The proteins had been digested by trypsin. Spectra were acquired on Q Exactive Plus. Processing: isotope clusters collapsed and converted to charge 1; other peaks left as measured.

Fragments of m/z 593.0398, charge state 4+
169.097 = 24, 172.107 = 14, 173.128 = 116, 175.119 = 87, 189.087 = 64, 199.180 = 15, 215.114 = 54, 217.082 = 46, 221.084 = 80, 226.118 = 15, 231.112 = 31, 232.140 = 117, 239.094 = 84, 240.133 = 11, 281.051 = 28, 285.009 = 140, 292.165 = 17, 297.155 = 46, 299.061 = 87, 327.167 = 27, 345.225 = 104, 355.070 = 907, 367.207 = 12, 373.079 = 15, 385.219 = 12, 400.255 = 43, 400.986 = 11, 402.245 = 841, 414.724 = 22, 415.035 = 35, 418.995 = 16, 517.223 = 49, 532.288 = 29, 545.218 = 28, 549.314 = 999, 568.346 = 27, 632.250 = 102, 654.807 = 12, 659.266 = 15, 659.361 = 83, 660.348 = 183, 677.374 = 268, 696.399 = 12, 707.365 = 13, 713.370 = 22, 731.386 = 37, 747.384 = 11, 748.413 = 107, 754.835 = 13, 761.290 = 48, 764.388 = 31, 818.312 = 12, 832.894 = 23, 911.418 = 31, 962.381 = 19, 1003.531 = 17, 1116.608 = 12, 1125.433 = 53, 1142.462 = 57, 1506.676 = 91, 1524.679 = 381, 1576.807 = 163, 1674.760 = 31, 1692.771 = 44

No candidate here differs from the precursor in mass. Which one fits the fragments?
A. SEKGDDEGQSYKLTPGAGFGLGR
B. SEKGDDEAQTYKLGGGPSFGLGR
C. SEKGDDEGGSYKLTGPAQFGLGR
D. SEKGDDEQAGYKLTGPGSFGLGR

Choice C (SEKGDDEGGSYKLTGPAQFGLGR).

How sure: firm
Fragment ions: {"175.119": "y1", "232.140": "y2", "345.225": "y3", "402.245": "y4", "549.314": "y5", "677.374": "y6", "748.413": "y7", "1003.531": "y10", "1116.608": "y11", "217.082": "b2", "517.223": "b5", "632.250": "b6", "761.290": "b7", "818.312": "b8", "1125.433": "b11", "1524.679": "b15", "1692.771": "b17", "215.114": "y2-NH3", "385.219": "y4-NH3", "532.288": "y5-NH3", "660.348": "y6-NH3", "731.386": "y7-NH3", "414.724": "y8-NH3++", "327.167": "b3-H2O", "1506.676": "b15-H2O", "1674.760": "b17-H2O", "189.087": "a2", "169.097": "PA internal", "226.118": "GPA internal", "292.165": "YK internal", "297.155": "PAQ internal", "400.255": "KLTG internal"}